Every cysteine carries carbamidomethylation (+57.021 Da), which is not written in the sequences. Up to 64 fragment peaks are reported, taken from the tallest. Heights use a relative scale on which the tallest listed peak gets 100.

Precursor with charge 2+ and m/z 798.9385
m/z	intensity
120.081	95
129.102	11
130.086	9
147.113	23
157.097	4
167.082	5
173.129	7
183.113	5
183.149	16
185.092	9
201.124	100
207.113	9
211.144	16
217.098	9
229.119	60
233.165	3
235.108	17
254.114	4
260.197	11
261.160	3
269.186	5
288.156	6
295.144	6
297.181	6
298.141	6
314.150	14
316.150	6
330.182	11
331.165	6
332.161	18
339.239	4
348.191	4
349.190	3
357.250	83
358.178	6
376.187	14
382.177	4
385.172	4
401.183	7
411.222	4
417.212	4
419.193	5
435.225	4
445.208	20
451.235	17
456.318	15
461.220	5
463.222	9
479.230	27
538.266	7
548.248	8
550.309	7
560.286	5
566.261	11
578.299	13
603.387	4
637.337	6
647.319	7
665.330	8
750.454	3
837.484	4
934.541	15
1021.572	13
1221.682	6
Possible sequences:
1. DLFSLSPSFFVPLK, probability 99%
Mods: none; Monoisotopic mass: 1595.8599 Da; Mass error: +1.6 ppm; Matched intensity: 81%; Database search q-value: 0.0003; Protein: Diguanylate cyclase A (dgcA, Q73RG3); Protein positions: 138-151; Order not shown by the fragments: D1-L2
Assigned peaks:
  201.12 a(2)
  120.08 imm. F
  357.25 y(3)
  229.12 b(2)
  479.23 int. PSFF
  147.11 y(1)
  445.21 b(4)-H2O
  332.16 int. PSF
  235.11 int. FS
  183.15 int. PL-CO
  211.14 int. PL
  934.54 y(8)
  456.32 y(4)
  314.15 int. PSF-H2O
  376.19 b(3)
  578.30 int. PSFFV
  1021.57 y(9)
  260.20 y(2)
  129.10 y(1)-H2O
  185.09 int. SP
  463.22 b(4)
  207.11 int. FS-CO
  130.09 y(1)-NH3
  217.10 int. FS-H2O
  288.16 int. SLS
  295.14 int. FF
  358.18 b(3)-H2O
  1221.68 y(11)
  419.19 int. SPSF
  167.08 int. SP-H2O
  603.39 y(5)
  157.10 int. SP-CO
  339.24 y(3)-H2O
  382.18 int. SFF
  837.48 y(7)
  348.19 a(3)
  435.23 a(4)
  233.17 int. LF-CO
  750.45 y(6)
  261.16 int. LF

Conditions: The sample material stems from Treponema denticola ATCC 35405. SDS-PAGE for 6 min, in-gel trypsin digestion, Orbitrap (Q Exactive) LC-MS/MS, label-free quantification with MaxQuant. The sample: strain: ATCC 35405. enzyme=trypsin. MS instrument: Q Exactive | fragmentation: HCD.